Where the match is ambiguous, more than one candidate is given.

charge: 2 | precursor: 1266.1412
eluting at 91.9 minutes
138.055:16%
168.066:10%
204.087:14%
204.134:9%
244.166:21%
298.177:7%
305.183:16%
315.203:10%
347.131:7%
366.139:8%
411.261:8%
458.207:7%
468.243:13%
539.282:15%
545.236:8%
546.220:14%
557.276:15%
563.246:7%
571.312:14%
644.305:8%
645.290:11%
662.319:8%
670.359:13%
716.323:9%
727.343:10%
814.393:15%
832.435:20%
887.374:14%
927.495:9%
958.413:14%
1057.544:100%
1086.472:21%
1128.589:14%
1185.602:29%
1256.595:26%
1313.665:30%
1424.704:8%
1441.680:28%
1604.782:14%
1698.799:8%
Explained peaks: {"y2": 244.17, "y3": 315.20, "y9": 832.44, "y12": 1057.54, "y13": 1128.59, "y14": 1185.60, "y16": 1313.67, "y18": 1604.78, "b5": 557.28, "b6": 670.36, "b9": 927.50, "y3-NH3": 298.18, "y17-NH3": 1424.70, "int(SPII)": 411.26, "int(C[Carbamidomethyl]SPI)": 458.21}
Top candidate: VC[Carbamidomethyl]SPIISGLYQGAGAPGAGGFGAQAPK
Estimated confidence: high, 90%
Could also be: none close
PTMs: carbamidomethylation on C2 | Error: +1.6 ppm | Share of listed intensity explained: 49% | Bonds covered: 10 of 26 | Measured neutral mass: 2530.268 Da | Residues the ladder does not order: V1-I5, S7-L9, Y10-Q11, G12-A13, P16-A18, G19-Q24, P26-K27
Looks chimeric with: QAFTDVATGSLGQGLGAAC[Carbamidomethyl]GMAYTGK, charge 2, m/z 1266.60; its peaks: y2 204.13, y3 305.18, y4 468.24, y5 539.28, b5 563.25, b6 662.32, y7 727.34, y8 887.37, y9 958.41, y11 1086.47, y18 1698.80

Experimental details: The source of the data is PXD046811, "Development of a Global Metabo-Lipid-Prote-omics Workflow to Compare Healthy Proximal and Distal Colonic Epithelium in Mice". The biological source of the sample is Mus musculus. Conditions of this sample: genotype: wild type; health: healthy. Cleaved with trypsin. MS/MS on Q Exactive HF-X, fragmentation by HCD.